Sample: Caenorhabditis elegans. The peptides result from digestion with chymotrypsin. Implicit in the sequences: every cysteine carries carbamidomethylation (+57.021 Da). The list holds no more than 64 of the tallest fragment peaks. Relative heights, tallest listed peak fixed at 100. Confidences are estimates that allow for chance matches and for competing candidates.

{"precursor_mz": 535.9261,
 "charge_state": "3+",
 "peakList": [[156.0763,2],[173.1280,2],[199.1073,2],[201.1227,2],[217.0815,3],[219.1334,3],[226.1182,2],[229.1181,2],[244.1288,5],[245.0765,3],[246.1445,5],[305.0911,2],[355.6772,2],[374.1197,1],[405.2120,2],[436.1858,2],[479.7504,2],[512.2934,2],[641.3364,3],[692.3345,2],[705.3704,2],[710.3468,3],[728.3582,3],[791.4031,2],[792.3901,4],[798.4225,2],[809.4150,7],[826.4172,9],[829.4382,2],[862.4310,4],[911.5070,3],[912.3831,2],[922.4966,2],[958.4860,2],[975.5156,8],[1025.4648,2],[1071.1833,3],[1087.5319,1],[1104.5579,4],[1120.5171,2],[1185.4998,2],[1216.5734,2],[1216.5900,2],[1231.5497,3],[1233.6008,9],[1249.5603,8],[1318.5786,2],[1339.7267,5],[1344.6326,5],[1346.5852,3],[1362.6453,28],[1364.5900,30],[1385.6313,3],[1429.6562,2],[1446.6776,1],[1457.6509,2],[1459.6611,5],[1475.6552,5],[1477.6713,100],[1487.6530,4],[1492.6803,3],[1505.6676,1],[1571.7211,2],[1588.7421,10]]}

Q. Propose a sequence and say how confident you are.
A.
  KDEEENRRICGSL [near certain]

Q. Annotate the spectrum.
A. 1477.6713 y_12, 1362.6453 y_11, 1233.6008 y_10, 975.5156 y_8, 1459.6611 y_12-H2O, 1344.6326 y_11-H2O, 244.1288 b_2, 1104.5579 y_9, 245.0765 internal DE, 219.1334 y_2, 217.0815 internal DE-CO, 305.0911 internal CGS, 958.4860 y_8-NH3, 705.3704 y_6, 436.1858 y_4, 1457.6509 b_12-NH3, 226.1182 b_2-H2O, 201.1227 y_2-H2O, 1216.5734 y_10-NH3, 479.7504 y_8-NH3²⁺, 374.1197 internal DEE, 1087.5319 y_9-NH3

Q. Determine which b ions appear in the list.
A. b2.

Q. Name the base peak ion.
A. What appears at m/z 1477.6713 is y_12, namely the last 12 residues (DEEENRRICGSL), charge 1+.

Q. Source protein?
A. Synaptonemal complex protein 4 (syp-4, Q9N5K3), residues 246 to 258.